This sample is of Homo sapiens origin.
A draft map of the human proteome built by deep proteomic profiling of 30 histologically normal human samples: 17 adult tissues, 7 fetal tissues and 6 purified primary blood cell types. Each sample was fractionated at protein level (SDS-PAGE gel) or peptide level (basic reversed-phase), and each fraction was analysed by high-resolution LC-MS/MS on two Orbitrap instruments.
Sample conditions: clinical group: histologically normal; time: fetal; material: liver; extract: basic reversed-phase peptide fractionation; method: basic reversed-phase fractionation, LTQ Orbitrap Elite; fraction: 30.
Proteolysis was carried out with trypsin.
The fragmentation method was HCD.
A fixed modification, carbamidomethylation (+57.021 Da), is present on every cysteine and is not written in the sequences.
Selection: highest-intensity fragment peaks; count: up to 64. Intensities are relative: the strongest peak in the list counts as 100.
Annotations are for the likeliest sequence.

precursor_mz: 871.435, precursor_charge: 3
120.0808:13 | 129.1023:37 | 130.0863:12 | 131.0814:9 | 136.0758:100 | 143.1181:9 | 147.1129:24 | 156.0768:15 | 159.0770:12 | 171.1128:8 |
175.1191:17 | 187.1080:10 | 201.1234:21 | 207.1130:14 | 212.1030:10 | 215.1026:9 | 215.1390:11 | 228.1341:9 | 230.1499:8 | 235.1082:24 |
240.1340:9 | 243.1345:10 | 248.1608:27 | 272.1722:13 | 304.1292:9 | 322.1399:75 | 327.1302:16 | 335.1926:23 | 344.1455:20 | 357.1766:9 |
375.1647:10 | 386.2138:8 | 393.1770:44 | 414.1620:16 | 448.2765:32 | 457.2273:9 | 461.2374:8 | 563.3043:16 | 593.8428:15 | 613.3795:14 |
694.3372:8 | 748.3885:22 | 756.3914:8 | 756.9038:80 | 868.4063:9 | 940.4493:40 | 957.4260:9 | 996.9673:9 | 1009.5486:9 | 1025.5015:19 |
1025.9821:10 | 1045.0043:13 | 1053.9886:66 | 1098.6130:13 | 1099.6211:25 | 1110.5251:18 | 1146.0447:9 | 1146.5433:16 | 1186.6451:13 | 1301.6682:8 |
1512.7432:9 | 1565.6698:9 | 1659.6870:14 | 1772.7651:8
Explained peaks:
Imm-Y: 136.0758
b3: 322.1399
b4: 393.1770
y17^2: 940.4493
y1-H2O: 129.1023
y4: 448.2765
y2: 248.1608
y1: 147.1129
int(AY): 235.1082
y3: 335.1926
int(LS): 201.1234
y5: 563.3043
int(AY-CO): 207.1130
y20-H2O^2: 1045.0043
b2: 159.0770
y1-NH3: 130.0863
int(TL): 215.1390
b4-H2O: 375.1647
int(LGG): 228.1341
a2: 131.0814
b3-H2O: 304.1292
int(LG-CO): 143.1181
y2-H2O: 230.1499
int(LG): 171.1128
Best hit: SAYALGGLGSGICPN(+0.98)RETLMDLSTK
Match probability: 0.90
Other contenders: none in contention
Chemical formula: C110H182N30O39S2
Monoisotopic mass: 2611.2622 Da
Share of listed intensity explained: 49%
Backbone bonds with an ion: 9 of 24
Residues whose order the peaks leave open: S1-A2, L5-L8, G9-M20